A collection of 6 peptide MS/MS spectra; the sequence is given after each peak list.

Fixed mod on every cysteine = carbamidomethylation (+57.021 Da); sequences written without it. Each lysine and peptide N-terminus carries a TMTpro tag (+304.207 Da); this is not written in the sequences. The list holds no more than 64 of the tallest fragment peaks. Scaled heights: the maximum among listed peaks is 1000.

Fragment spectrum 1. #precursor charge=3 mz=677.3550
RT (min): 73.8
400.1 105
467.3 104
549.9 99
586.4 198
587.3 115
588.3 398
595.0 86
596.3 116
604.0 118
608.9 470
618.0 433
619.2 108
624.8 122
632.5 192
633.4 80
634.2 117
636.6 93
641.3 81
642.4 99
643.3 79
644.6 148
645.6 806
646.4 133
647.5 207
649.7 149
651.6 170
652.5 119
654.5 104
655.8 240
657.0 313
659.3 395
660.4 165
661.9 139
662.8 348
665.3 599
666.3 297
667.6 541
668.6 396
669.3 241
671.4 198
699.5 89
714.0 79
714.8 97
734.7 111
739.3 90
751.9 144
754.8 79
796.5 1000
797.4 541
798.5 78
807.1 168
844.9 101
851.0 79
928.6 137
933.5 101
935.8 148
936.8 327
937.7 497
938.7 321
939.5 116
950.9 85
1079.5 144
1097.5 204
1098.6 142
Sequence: SQSSGSSATHPISVPGAR
Estimated probability: 90%
Also possible: none close
PTMs: only the fixed ones
Calculated monoisotopic mass: 2029.0513 Da
Precursor error: -4.0 ppm
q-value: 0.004
Assignments:
400.1 105 "y4"
467.3 104 "y9++"
549.9 99 "?"
586.4 198 "y6"
587.3 115 "?"
588.3 398 "?"
595.0 86 "?"
596.3 116 "?"
604.0 118 "?"
608.9 470 "b10-H2O++"
618.0 433 "b10++"
619.2 108 "?"
624.8 122 "?"
632.5 192 "?"
633.4 80 "?"
634.2 117 "?"
636.6 93 "?"
641.3 81 "?"
642.4 99 "?"
643.3 79 "?"
644.6 148 "?"
645.6 806 "?"
646.4 133 "?"
647.5 207 "?"
649.7 149 "?"
651.6 170 "?"
652.5 119 "?"
654.5 104 "?"
655.8 240 "?"
657.0 313 "?"
659.3 395 "?"
660.4 165 "?"
661.9 139 "?"
662.8 348 "?"
665.3 599 "?"
666.3 297 "?"
667.6 541 "?"
668.6 396 "?"
669.3 241 "?"
671.4 198 "?"
699.5 89 "y7"
714.0 79 "b12-H2O++"
714.8 97 "?"
734.7 111 "?"
739.3 90 "?"
751.9 144 "?"
754.8 79 "?"
796.5 1000 "y8"
797.4 541 "y8 isotope"
798.5 78 "?"
807.1 168 "b14-H2O++"
844.9 101 "?"
851.0 79 "?"
928.6 137 "b17++"
933.5 101 "y9"
935.8 148 "?"
936.8 327 "?"
937.7 497 "?"
938.7 321 "?"
939.5 116 "?"
950.9 85 "?"
1079.5 144 "?"
1097.5 204 "b9"
1098.6 142 "b9 isotope"

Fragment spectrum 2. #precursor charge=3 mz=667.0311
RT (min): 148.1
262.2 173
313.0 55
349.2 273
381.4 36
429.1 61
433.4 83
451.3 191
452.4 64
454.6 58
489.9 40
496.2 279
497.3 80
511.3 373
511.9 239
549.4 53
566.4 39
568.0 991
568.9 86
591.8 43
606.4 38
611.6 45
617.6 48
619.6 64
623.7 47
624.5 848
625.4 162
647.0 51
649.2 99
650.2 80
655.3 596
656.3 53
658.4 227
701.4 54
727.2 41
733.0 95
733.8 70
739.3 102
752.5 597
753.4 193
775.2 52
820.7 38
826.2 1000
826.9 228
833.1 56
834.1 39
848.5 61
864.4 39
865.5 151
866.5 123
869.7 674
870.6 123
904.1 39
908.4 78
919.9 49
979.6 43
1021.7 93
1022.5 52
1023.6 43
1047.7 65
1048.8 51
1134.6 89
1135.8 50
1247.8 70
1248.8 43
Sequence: LEMTELLLQQFSSR
Estimated probability: 99%
Also possible: none close
PTMs: only the fixed ones
Calculated monoisotopic mass: 1998.0781 Da
Precursor error: -3.3 ppm
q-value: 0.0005
Assignments:
262.2 173 "y2"
313.0 55 "?"
349.2 273 "y3"
381.4 36 "?"
429.1 61 "?"
433.4 83 "y7++"
451.3 191 "?"
452.4 64 "?"
454.6 58 "?"
489.9 40 "y8++"
496.2 279 "y4"
497.3 80 "y4 isotope"
511.3 373 "b6++"
511.9 239 "?"
549.4 53 "?"
566.4 39 "?"
568.0 991 "b7++"
568.9 86 "?"
591.8 43 "?"
606.4 38 "y5-H2O"
611.6 45 "?"
617.6 48 "?"
619.6 64 "?"
623.7 47 "?"
624.5 848 "b8++ or y5"
625.4 162 "?"
647.0 51 "?"
649.2 99 "?"
650.2 80 "?"
655.3 596 "?"
656.3 53 "?"
658.4 227 "?"
701.4 54 "?"
727.2 41 "y12++"
733.0 95 "?"
733.8 70 "?"
739.3 102 "?"
752.5 597 "y6 or b10++"
753.4 193 "?"
775.2 52 "?"
820.7 38 "?"
826.2 1000 "b11++"
826.9 228 "?"
833.1 56 "?"
834.1 39 "?"
848.5 61 "?"
864.4 39 "?"
865.5 151 "y7"
866.5 123 "?"
869.7 674 "b12++"
870.6 123 "?"
904.1 39 "b13-H2O++"
908.4 78 "b5"
919.9 49 "?"
979.6 43 "?"
1021.7 93 "b6"
1022.5 52 "b6 isotope"
1023.6 43 "?"
1047.7 65 "?"
1048.8 51 "?"
1134.6 89 "b7"
1135.8 50 "b7 isotope"
1247.8 70 "b8"
1248.8 43 "b8 isotope"

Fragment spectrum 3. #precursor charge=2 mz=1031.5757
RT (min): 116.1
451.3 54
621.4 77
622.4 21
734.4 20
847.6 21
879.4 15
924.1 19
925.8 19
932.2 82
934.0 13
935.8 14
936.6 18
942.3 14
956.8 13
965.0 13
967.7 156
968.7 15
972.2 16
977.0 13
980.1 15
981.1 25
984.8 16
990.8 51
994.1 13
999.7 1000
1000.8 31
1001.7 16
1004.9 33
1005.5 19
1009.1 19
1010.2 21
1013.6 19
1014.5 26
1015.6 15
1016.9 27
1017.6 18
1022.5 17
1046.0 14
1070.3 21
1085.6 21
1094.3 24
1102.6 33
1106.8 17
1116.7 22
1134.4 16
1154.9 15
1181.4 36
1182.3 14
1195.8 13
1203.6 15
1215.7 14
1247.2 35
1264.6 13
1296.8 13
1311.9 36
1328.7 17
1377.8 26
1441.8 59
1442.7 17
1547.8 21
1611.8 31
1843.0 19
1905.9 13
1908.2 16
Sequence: GLM(+15.99)SSGM(+15.99)SQLIGLK
Estimated probability: 90%
Also possible: none close
PTMs: oxidation on M3 and oxidation on M7
Calculated monoisotopic mass: 2061.1459 Da
Precursor error: -4.4 ppm
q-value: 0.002
Assignments:
451.3 54 "y1"
621.4 77 "y3"
622.4 21 "b3"
734.4 20 "y4"
847.6 21 "y5"
879.4 15 "?"
924.1 19 "?"
925.8 19 "?"
932.2 82 "?"
934.0 13 "?"
935.8 14 "?"
936.6 18 "?"
942.3 14 "?"
956.8 13 "?"
965.0 13 "?"
967.7 156 "?"
968.7 15 "?"
972.2 16 "?"
977.0 13 "?"
980.1 15 "?"
981.1 25 "?"
984.8 16 "?"
990.8 51 "?"
994.1 13 "?"
999.7 1000 "?"
1000.8 31 "?"
1001.7 16 "?"
1004.9 33 "?"
1005.5 19 "?"
1009.1 19 "?"
1010.2 21 "?"
1013.6 19 "?"
1014.5 26 "?"
1015.6 15 "?"
1016.9 27 "?"
1017.6 18 "?"
1022.5 17 "?"
1046.0 14 "?"
1070.3 21 "?"
1085.6 21 "?"
1094.3 24 "?"
1102.6 33 "?"
1106.8 17 "?"
1116.7 22 "?"
1134.4 16 "?"
1154.9 15 "?"
1181.4 36 "?"
1182.3 14 "?"
1195.8 13 "?"
1203.6 15 "?"
1215.7 14 "?"
1247.2 35 "?"
1264.6 13 "?"
1296.8 13 "?"
1311.9 36 "?"
1328.7 17 "?"
1377.8 26 "?"
1441.8 59 "b11"
1442.7 17 "b11 isotope"
1547.8 21 "?"
1611.8 31 "b13"
1843.0 19 "?"
1905.9 13 "?"
1908.2 16 "?"

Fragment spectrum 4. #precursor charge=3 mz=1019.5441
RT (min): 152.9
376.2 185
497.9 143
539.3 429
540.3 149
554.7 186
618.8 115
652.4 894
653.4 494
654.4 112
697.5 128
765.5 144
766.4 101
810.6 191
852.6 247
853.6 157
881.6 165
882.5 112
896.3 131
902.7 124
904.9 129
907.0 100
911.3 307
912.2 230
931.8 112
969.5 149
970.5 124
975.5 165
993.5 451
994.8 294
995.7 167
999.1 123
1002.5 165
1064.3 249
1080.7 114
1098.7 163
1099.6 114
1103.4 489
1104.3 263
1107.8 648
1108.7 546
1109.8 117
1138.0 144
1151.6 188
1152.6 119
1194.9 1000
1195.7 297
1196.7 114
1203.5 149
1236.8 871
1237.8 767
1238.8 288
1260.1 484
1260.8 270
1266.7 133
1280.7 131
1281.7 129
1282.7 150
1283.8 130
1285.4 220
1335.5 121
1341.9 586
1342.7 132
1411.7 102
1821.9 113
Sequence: YSAAIALLEPAGSEIADDLSILYSNR
Estimated probability: 99%
Also possible: none close
PTMs: only the fixed ones
Calculated monoisotopic mass: 3055.6038 Da
Precursor error: +2.2 ppm
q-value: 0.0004
Assignments:
376.2 185 "y3"
497.9 143 "?"
539.3 429 "y4"
540.3 149 "y4 isotope"
554.7 186 "?"
618.8 115 "?"
652.4 894 "y5"
653.4 494 "y5 isotope"
654.4 112 "?"
697.5 128 "b4"
765.5 144 "y6"
766.4 101 "?"
810.6 191 "b5"
852.6 247 "y7"
853.6 157 "y7 isotope"
881.6 165 "b6"
882.5 112 "b6 isotope"
896.3 131 "b15++"
902.7 124 "?"
904.9 129 "?"
907.0 100 "?"
911.3 307 "y17++"
912.2 230 "?"
931.8 112 "b16++"
969.5 149 "?"
970.5 124 "?"
975.5 165 "y18++"
993.5 451 "?"
994.8 294 "?"
995.7 167 "?"
999.1 123 "?"
1002.5 165 "?"
1064.3 249 "?"
1080.7 114 "y9"
1098.7 163 "?"
1099.6 114 "?"
1103.4 489 "b19++"
1104.3 263 "?"
1107.8 648 "b8"
1108.7 546 "b8 isotope"
1109.8 117 "?"
1138.0 144 "?"
1151.6 188 "?"
1152.6 119 "?"
1194.9 1000 "?"
1195.7 297 "y10"
1196.7 114 "y10 isotope"
1203.5 149 "b21++"
1236.8 871 "b9"
1237.8 767 "b9 isotope"
1238.8 288 "?"
1260.1 484 "b22++"
1260.8 270 "?"
1266.7 133 "y11"
1280.7 131 "?"
1281.7 129 "?"
1282.7 150 "?"
1283.8 130 "?"
1285.4 220 "?"
1335.5 121 "?"
1341.9 586 "?"
1342.7 132 "?"
1411.7 102 "?"
1821.9 113 "?"

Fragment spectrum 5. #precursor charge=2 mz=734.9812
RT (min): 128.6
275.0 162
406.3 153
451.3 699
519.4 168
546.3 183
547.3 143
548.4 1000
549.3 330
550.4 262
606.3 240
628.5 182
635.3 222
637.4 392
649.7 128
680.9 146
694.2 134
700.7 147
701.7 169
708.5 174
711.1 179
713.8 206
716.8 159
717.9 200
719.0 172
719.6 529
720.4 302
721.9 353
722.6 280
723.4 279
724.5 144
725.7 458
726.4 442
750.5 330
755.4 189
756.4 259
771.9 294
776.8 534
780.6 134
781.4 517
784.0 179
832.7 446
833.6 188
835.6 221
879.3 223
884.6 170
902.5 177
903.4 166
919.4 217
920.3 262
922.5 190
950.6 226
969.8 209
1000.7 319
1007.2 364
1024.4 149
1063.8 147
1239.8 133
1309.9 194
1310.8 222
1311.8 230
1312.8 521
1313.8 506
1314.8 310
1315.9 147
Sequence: TLSILSVK
Estimated probability: 99%
Also possible: none close
PTMs: only the fixed ones
Calculated monoisotopic mass: 1467.9522 Da
Precursor error: -2.9 ppm
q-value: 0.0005
Assignments:
275.0 162 "?"
406.3 153 "b1"
451.3 699 "y1"
519.4 168 "b2"
546.3 183 "?"
547.3 143 "?"
548.4 1000 "?"
549.3 330 "?"
550.4 262 "y2"
606.3 240 "b3"
628.5 182 "?"
635.3 222 "?"
637.4 392 "y3"
649.7 128 "?"
680.9 146 "?"
694.2 134 "?"
700.7 147 "?"
701.7 169 "?"
708.5 174 "?"
711.1 179 "?"
713.8 206 "?"
716.8 159 "?"
717.9 200 "?"
719.0 172 "?"
719.6 529 "b4"
720.4 302 "b4 isotope"
721.9 353 "?"
722.6 280 "?"
723.4 279 "?"
724.5 144 "?"
725.7 458 "p-H2O++"
726.4 442 "?"
750.5 330 "y4"
755.4 189 "?"
756.4 259 "?"
771.9 294 "?"
776.8 534 "?"
780.6 134 "?"
781.4 517 "?"
784.0 179 "?"
832.7 446 "?"
833.6 188 "?"
835.6 221 "?"
879.3 223 "?"
884.6 170 "?"
902.5 177 "?"
903.4 166 "?"
919.4 217 "?"
920.3 262 "?"
922.5 190 "?"
950.6 226 "y6"
969.8 209 "?"
1000.7 319 "?"
1007.2 364 "?"
1024.4 149 "?"
1063.8 147 "y7"
1239.8 133 "?"
1309.9 194 "?"
1310.8 222 "?"
1311.8 230 "?"
1312.8 521 "?"
1313.8 506 "?"
1314.8 310 "?"
1315.9 147 "?"

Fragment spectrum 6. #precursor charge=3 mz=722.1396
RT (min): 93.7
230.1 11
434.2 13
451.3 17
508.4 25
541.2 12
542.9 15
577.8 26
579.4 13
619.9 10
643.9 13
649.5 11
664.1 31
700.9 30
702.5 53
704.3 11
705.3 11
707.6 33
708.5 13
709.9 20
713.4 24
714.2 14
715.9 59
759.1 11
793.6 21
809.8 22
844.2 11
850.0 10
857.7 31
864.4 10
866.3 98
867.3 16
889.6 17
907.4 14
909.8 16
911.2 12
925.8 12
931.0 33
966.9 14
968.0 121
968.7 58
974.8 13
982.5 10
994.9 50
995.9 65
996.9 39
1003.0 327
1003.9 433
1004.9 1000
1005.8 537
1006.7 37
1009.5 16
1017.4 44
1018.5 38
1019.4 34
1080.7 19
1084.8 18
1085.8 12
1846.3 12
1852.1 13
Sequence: EITKPLRPLGK
Estimated probability: 90%
Also possible: none close
PTMs: only the fixed ones
Calculated monoisotopic mass: 2163.3925 Da
Precursor error: +2.1 ppm
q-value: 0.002
Assignments:
230.1 11 "?"
434.2 13 "?"
451.3 17 "?"
508.4 25 "y2"
541.2 12 "?"
542.9 15 "?"
577.8 26 "y10+++"
579.4 13 "?"
619.9 10 "?"
643.9 13 "?"
649.5 11 "?"
664.1 31 "?"
700.9 30 "?"
702.5 53 "?"
704.3 11 "?"
705.3 11 "?"
707.6 33 "?"
708.5 13 "?"
709.9 20 "?"
713.4 24 "?"
714.2 14 "?"
715.9 59 "?"
759.1 11 "?"
793.6 21 "?"
809.8 22 "y9++"
844.2 11 "?"
850.0 10 "?"
857.7 31 "?"
864.4 10 "?"
866.3 98 "y10++"
867.3 16 "?"
889.6 17 "?"
907.4 14 "?"
909.8 16 "?"
911.2 12 "?"
925.8 12 "?"
931.0 33 "?"
966.9 14 "?"
968.0 121 "?"
968.7 58 "?"
974.8 13 "?"
982.5 10 "?"
994.9 50 "?"
995.9 65 "?"
996.9 39 "?"
1003.0 327 "?"
1003.9 433 "?"
1004.9 1000 "?"
1005.8 537 "?"
1006.7 37 "?"
1009.5 16 "?"
1017.4 44 "?"
1018.5 38 "?"
1019.4 34 "?"
1080.7 19 "?"
1084.8 18 "?"
1085.8 12 "?"
1846.3 12 "?"
1852.1 13 "?"

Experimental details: Sample organism: Homo sapiens. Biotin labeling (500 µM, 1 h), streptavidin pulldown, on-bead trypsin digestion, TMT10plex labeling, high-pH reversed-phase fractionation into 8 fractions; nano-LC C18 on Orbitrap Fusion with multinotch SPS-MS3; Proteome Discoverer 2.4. Sample conditions: strain: HEK293A; material: cells; extract: streptavidin pulldown of biotinylated proteins; multiplexed conditions: Galphaq(Q209L)-TurboID, Galphaq(wild type)-TurboID, TurboID-CaaX control. Protein cleavage by trypsin. Spectra from Orbitrap Fusion, fragmentation method CID. Fragment masses are of low resolution, good to about 0.5 m/z.